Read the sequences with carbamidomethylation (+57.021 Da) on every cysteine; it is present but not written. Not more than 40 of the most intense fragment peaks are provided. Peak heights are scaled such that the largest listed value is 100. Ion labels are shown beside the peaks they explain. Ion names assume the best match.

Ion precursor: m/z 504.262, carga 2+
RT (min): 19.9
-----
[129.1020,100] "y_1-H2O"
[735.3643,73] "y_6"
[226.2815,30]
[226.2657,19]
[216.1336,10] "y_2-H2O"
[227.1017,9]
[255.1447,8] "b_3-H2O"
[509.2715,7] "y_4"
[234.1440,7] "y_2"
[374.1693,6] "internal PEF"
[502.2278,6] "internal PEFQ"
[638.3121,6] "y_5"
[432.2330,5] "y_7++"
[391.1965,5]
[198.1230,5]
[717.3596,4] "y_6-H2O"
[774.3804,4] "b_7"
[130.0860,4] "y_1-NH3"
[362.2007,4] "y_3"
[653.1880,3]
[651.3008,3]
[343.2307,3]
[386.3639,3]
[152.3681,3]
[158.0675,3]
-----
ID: GSKPEFQSK - secure, 99%
Modifications: none
Molecular formula: C44H70N12O15
Share of listed intensity explained: 74%
Bond coverage: 6 of 8
From protein: Small ribosomal subunit protein eS19 (CHLRE_02g106600v5, A8I403)
Observed mass: 1006.509 Da
Stretches of unproven order: G1-S2, S8-K9

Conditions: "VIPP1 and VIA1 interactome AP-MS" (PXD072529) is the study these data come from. Species in the dataset: Synechocystis sp. PCC 6803 and Chlamydomonas reinhardtii. The study identifies interaction partners of the chloroplast protein VIA1 and the thylakoid remodelling factor VIPP1, using FLAG and anti-VIPP1 co-immunoprecipitation with mass spectrometry in Chlamydomonas reinhardtii under standard and high light, in wild type and via1 backgrounds, with bead-only or untagged controls. A FLAG IP of a tagged VIA1 ortholog in Synechocystis sp. PCC 6803 tests conservation. Recorded for this sample: extract: co-immunoprecipitation eluate, in-gel trypsin digest. Enzyme used for proteolysis: trypsin. Ion dissociation was performed by HCD.